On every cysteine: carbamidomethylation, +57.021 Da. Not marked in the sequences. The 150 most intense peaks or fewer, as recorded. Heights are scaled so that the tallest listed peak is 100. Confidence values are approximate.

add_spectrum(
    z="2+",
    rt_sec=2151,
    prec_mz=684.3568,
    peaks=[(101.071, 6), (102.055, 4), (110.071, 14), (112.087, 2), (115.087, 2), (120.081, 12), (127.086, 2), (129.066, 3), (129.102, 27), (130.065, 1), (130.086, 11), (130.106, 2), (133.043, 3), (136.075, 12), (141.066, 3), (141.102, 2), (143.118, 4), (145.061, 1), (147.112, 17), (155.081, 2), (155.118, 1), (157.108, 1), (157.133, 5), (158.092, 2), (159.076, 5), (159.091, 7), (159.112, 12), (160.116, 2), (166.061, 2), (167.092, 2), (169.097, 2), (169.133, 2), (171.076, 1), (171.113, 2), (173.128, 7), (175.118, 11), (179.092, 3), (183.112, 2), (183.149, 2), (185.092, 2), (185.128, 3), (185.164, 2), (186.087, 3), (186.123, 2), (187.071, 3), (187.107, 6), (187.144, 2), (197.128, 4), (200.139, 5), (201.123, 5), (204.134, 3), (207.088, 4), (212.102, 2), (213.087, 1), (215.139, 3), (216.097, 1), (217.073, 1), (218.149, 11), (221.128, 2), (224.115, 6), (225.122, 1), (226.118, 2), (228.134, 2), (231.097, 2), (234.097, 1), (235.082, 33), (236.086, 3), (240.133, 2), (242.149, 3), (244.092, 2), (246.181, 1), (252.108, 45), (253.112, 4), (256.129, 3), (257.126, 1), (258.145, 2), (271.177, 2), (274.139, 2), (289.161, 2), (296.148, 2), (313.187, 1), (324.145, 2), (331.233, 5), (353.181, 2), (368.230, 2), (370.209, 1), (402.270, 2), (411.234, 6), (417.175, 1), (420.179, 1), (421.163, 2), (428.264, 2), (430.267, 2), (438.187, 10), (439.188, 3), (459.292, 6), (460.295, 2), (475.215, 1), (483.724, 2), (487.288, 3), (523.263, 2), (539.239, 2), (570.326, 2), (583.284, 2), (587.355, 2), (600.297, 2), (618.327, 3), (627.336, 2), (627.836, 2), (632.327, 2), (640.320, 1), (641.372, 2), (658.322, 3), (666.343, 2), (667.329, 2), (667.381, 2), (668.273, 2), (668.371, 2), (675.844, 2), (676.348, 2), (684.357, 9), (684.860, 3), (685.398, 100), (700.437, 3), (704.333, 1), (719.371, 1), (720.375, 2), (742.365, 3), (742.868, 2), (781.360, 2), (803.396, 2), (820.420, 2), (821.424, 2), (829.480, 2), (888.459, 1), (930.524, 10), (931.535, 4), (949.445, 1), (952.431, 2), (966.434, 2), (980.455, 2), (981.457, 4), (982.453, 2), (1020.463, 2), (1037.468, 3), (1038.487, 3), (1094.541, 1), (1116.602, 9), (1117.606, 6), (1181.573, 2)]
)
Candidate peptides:
1) NHWTELQGALAK - secure
PTMs: none | Molecular formula: C61H94N18O18 | Error: -0.2 ppm | Intensity explained: 50% | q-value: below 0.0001 | Source protein: Aldehyde dehydrogenase domain-containing protein (PTTT1_LOCUS35061, A0A8J9TA36) | Protein positions: 29-40 | Observed mass: 1366.699 Da
Fragment matches:
m/z 101.071: imm Q
m/z 102.055: imm E
m/z 110.071: imm H
m/z 129.066: GA internal
m/z 129.102: y1-H2O
m/z 130.086: y1-NH3
m/z 130.106: y1-H2O M+1
m/z 147.112: y1
m/z 157.133: AL-CO internal
m/z 158.092: QG-CO internal
m/z 159.091: imm W
m/z 185.128: AL internal
m/z 186.087: QG internal
m/z 200.139: y2-H2O
m/z 201.123: y2-NH3
m/z 213.087: TE-H2O internal
m/z 218.149: y2
m/z 224.115: a2
m/z 231.097: TE internal
m/z 234.097: b2-H2O
m/z 235.082: b2-NH3
m/z 236.086: b2-NH3 M+1
m/z 242.149: LQ internal
m/z 252.108: b2
m/z 253.112: b2 M+1
m/z 257.126: QGA internal
m/z 296.148: HW-CO internal
m/z 313.187: GALA internal
m/z 324.145: HW internal
m/z 331.233: y3
m/z 370.209: LQGA internal
m/z 402.270: y4
m/z 417.175: WTE internal
m/z 420.179: b3-H2O
m/z 421.163: b3-NH3
m/z 438.187: b3
m/z 439.188: b3 M+1
m/z 459.292: y5
m/z 460.295: y5 M+1
m/z 475.215: b8-NH3 2+
m/z 483.724: b8 2+
m/z 539.239: b4
m/z 570.326: y6-NH3
m/z 587.355: y6
m/z 618.327: y11-H2O 2+
m/z 627.336: y11 2+
m/z 627.836: y11 2+ M+1
m/z 668.273: b5
m/z 675.844: p-NH3 2+
m/z 676.348: p-NH3 2+ M+1
m/z 684.357: p 2+
m/z 684.860: p 2+ M+1
m/z 700.437: y7
m/z 781.360: b6
m/z 829.480: y8
m/z 930.524: y9
m/z 931.535: y9 M+1
m/z 966.434: b8
m/z 1037.468: b9
m/z 1116.602: y10
m/z 1117.606: y10 M+1

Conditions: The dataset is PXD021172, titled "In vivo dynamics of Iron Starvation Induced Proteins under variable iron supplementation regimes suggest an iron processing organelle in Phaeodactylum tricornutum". Organism: Phaeodactylum tricornutum. Recorded for this sample: material: cells. Proteins were cut into peptides with trypsin. The spectra were recorded on Q Exactive Plus.